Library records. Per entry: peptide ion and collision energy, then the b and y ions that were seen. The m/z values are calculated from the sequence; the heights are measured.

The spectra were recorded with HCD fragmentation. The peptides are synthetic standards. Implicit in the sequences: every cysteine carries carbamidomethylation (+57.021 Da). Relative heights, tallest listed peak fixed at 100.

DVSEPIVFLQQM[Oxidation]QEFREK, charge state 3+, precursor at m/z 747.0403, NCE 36
147.113=6% y1, 215.103=100% b2, 276.155=3% y2, 302.135=21% b3, 431.177=2% b4,
432.257=17% y3, 556.264=2% y8^2, 579.325=28% y4, 620.293=5% y9^2, 676.835=11% y10^2,
708.367=16% y5, 750.369=16% y11^2, 799.903=15% y12^2, 836.426=20% y6, 856.445=3% y13^2,
904.972=17% y14^2, 983.461=14% y7, 1111.520=19% y8, 1239.579=22% y9, 1352.663=18% y10,
1499.731=18% y11, 1598.800=6% y12

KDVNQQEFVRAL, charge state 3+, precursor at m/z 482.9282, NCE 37
132.102=4% y1, 203.139=7% y2, 229.124=10% b4^2, 244.129=13% b2, 293.153=14% b5^2,
343.198=34% b3, 359.240=38% y3, 457.241=17% b4, 458.309=70% y4, 585.299=12% b5,
602.328=10% y10^2, 605.377=100% y5, 734.420=61% y6, 862.478=11% y7

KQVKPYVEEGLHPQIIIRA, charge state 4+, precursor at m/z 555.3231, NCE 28
246.156=1% y2, 257.161=2% b2, 291.192=2% b5^2, 356.229=11% b3, 357.237=2% y6^2,
359.240=4% y3, 372.724=6% b6^2, 405.763=100% y7^2, 422.258=8% b7^2, 470.258=5% b12^3,
472.324=9% y4, 474.293=6% y8^2, 484.324=5% b4, 486.779=3% b8^2, 492.284=2% y13^3,
545.295=7% b14^3, 559.346=18% y10^2, 578.989=17% y15^3, 579.811=3% b10^2, 582.989=4% b15^3,
585.408=16% y5, 621.688=7% y16^3, 623.867=19% y11^2, 636.353=4% b11^2, 654.711=8% y17^3,
688.388=38% y12^2, 697.397=27% y18^3, 704.883=25% b12^2, 713.467=4% y6, 737.922=17% y13^2,
744.440=3% b6, 810.520=14% y7, 819.454=3% y14^2, 843.509=1% b7, 867.981=15% y15^2,
932.028=1% y16^2, 947.578=2% y8, 1271.699=4% b11

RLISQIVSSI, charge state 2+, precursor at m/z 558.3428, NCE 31
132.102=23% y1, 219.134=41% y2, 270.192=1% b2, 299.687=3% b5^2, 306.166=14% y3,
356.229=9% b6^2, 383.277=7% b3, 405.234=2% y4, 405.763=4% b7^2, 449.279=6% b8^2,
470.309=3% b4, 598.367=81% b5, 711.451=100% b6, 810.520=71% b7, 897.552=33% b8,
984.584=14% b9

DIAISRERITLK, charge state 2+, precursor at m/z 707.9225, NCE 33
147.113=30% y1, 229.118=20% b2, 260.197=10% y2, 300.155=19% b3, 361.245=4% y3,
471.262=7% b8^2, 578.328=8% b10^2, 593.867=4% y10^2, 630.430=6% y5, 634.870=13% b11^2,
650.409=100% y11^2, 656.373=3% b6, 759.472=3% y6, 785.415=5% b7, 941.516=3% b8

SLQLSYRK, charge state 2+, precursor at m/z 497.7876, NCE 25
147.113=6% y1, 201.123=47% b2, 303.214=3% y2, 329.182=43% b3, 397.730=96% y6^2,
424.735=3% b7^2, 442.266=10% b4, 454.272=19% y7^2, 466.277=14% y3, 529.298=2% b5,
553.309=74% y4, 666.393=100% y5, 794.452=92% y6, 848.462=8% b7

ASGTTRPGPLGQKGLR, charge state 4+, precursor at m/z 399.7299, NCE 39
159.076=31% b2, 175.119=100% y1, 288.203=8% y2, 301.193=5% y5^2, 329.703=5% y6^2,
345.224=69% y3, 434.772=7% y8^2, 463.283=6% y9^2, 473.319=50% y4, 479.948=4% y14^3,
511.809=11% y10^2, 589.859=6% y11^2, 601.378=18% y5, 640.383=20% y12^2, 658.399=59% y6,
690.907=15% y13^2, 719.418=15% y14^2, 771.484=22% y7, 868.536=4% y8, 925.558=7% y9,
1022.611=13% y10

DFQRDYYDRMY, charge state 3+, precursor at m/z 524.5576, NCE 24
182.081=19% y1, 263.103=11% b2, 331.648=4% b5^2, 374.160=8% y5^2, 413.180=4% b6^2,
455.692=1% y6^2, 469.223=4% y3, 494.712=1% b7^2, 584.250=35% y4, 591.256=18% y8^2,
630.276=4% b9^2, 655.285=100% y9^2, 662.289=11% b5, 695.796=8% b10^2, 728.819=4% y10^2,
747.313=32% y5, 825.353=18% b6, 910.376=3% y6, 1025.403=1% y7